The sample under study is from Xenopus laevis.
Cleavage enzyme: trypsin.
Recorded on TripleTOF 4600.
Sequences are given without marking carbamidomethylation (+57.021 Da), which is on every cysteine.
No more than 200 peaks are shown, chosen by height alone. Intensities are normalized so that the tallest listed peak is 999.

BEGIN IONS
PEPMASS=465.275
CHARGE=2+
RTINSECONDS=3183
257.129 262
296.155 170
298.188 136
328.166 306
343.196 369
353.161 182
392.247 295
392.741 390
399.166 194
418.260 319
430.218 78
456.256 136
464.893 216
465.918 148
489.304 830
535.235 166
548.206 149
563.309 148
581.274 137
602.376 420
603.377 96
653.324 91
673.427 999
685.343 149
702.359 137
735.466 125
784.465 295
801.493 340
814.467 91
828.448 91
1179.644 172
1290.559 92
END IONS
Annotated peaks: y4 = 418.260; y5 = 489.304; y6 = 602.376; y7 = 673.427; y8 = 801.493; b3 = 257.129; b4 = 328.166; y8-17 = 784.465; y8-18^2 = 392.247; y8-17^2 = 392.741; b8-17 = 653.324; internal-AIAS = 343.196; y6 M+1 = 603.377
Best hit: GAQAIASALK
Conf.: 99%
Modifications: none
Molecular formula: C40H72N12O13
Calculated mass: 928.5342 Da
Intensity explained: 65%
Bond coverage: 5 of 9
Measured neutral mass: 928.535 Da
Order taken from the database: G1-A2, S7-K10